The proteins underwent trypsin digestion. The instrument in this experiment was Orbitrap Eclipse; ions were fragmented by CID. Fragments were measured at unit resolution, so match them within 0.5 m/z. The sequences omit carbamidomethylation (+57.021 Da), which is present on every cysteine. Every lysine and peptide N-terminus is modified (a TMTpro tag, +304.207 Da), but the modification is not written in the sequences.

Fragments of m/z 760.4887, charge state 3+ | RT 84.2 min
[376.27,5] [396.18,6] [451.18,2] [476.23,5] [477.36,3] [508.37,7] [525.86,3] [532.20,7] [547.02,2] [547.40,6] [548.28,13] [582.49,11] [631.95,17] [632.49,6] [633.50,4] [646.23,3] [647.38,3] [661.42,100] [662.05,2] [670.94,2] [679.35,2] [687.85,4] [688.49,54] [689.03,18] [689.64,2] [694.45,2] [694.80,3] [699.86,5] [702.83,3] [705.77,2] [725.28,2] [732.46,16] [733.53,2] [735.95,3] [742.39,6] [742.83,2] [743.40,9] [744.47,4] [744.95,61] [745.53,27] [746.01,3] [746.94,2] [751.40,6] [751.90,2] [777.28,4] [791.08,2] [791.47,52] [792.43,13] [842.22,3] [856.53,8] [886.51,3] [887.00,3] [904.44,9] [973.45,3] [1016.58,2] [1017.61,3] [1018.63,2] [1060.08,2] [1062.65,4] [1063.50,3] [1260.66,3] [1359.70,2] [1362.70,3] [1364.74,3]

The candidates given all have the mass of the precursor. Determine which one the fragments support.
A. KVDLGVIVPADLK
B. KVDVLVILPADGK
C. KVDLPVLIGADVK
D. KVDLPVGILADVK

Option B. Matched ions (b and y): 4 for A, 14 for B, 5 for C and 3 for D.

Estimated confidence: 0.99
Explained peaks:
  508.37 y2
  525.86 b4²⁺
  582.49 b5²⁺
  631.95 b6²⁺
  688.49 b7²⁺
  694.45 y4
  744.95 b8²⁺
  791.47 y5
  792.43 y5 isotope
  904.44 y6
  1017.61 y7
  1018.63 y7 isotope